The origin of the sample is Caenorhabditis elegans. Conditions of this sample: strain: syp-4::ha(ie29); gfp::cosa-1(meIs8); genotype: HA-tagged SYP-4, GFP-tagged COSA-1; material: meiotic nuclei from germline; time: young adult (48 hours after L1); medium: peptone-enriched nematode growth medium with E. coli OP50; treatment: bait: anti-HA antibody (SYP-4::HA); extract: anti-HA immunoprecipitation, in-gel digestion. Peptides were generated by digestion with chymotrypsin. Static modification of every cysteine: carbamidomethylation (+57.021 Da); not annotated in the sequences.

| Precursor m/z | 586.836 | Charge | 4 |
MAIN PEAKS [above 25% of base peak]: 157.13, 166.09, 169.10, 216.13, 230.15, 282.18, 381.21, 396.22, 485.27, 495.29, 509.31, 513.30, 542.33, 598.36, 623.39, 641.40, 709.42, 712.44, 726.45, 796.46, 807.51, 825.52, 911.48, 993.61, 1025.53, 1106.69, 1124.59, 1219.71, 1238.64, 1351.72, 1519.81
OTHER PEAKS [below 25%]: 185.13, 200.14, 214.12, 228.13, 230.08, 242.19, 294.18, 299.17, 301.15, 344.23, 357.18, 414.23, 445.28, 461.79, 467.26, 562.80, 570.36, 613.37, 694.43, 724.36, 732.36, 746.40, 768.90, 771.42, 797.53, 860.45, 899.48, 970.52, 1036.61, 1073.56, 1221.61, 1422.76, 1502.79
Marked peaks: 166.09 y1 +F, 294.18 y2 +K, 381.21 y3 +S, 509.31 y4 +K, 709.42 y6 +VT, 796.46 y7 +S, 911.48 y8 +D, 1025.53 y9 +N, 1124.59 y10 +V, 562.80 y10 2+, 1238.64 y11 +N, 1351.72 y12 +I, 1422.76 y13 +A, 1519.81 y14 +P, 185.13 b2 +LA, 485.27 b5 +KGD, 598.36 b6 +L, 726.45 b7 +K, 825.52 b8 +V, 461.79 b9 2+ +P, 993.61 b10 +A, 1106.69 b11 +I, 1221.61 y11-NH3, 1502.79 y14-NH3, 467.26 b5-H2O, 807.51 b8-H2O, 157.13 a2, 570.36 a6, 797.53 a8, 169.10 int(PA), 200.14 int(AK), 214.12 int(NV), 216.13 int(KS), 228.13 int(IN), 230.08 int(ND), 230.15 int(TK), 242.19 int(LK), 282.18 int(PAI), 299.17 int(AIN), 301.15 int(KGD), 344.23 int(KSK), 396.22 int(PAIN), 414.23 int(KGDL), 445.28 int(TKSK), 495.29 int(PAINV)
Sequence: LAKGDLKVPAINVNDSVTKSKF, 0.99
Modifications: none | Elemental formula: C105H178N28O32 | Theoretical neutral mass: 2343.3162 Da | Taxon: Caenorhabditis elegans | Measured neutral mass: 2343.315 Da | Order not shown by the fragments: L1-A2, K3-D5, V17-T18